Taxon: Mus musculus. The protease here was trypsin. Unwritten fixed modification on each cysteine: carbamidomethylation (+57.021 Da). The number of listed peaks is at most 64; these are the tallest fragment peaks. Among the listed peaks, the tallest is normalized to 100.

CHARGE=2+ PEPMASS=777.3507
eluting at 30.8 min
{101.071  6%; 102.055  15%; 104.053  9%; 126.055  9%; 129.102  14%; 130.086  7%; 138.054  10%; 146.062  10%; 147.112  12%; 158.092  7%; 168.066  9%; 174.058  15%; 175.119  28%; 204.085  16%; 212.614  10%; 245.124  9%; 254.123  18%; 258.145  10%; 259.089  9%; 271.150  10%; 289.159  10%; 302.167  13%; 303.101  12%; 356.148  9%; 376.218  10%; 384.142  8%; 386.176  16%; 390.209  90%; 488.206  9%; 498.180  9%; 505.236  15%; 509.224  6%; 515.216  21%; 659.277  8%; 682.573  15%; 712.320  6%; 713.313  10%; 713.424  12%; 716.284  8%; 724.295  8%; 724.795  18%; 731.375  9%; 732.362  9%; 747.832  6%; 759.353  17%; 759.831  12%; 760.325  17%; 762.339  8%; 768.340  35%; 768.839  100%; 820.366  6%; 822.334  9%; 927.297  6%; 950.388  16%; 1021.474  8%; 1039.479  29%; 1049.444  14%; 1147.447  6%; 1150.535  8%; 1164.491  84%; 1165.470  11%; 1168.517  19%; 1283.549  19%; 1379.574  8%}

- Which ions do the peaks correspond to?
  {"101.071": "Q immonium", "102.055": "E immonium", "158.092": "y_1-17", "175.119": "y_1", "245.124": "y_2-17", "254.123": "b_2-17", "271.150": "b_2", "386.176": "b_3", "390.209": "y_3", "488.206": "y_4-17", "505.236": "y_4", "515.216": "b_4", "659.277": "b_6", "732.362": "y_6", "768.340": "p-18^2+", "768.839": "p-17^2+", "822.334": "b_7", "950.388": "b_8", "1021.474": "y_9-18", "1039.479": "y_9", "1049.444": "b_9", "1147.447": "b_10-17", "1164.491": "b_10", "1168.517": "y_10", "1283.549": "y_11", "1379.574": "b_12"}

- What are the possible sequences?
  1. NRDEGSYQVDQSR, probability 99%

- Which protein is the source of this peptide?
  Neurexin-2 (Nrxn2, E9Q7X7), residues 1660 to 1672 (other genes whose proteins hold it: 1).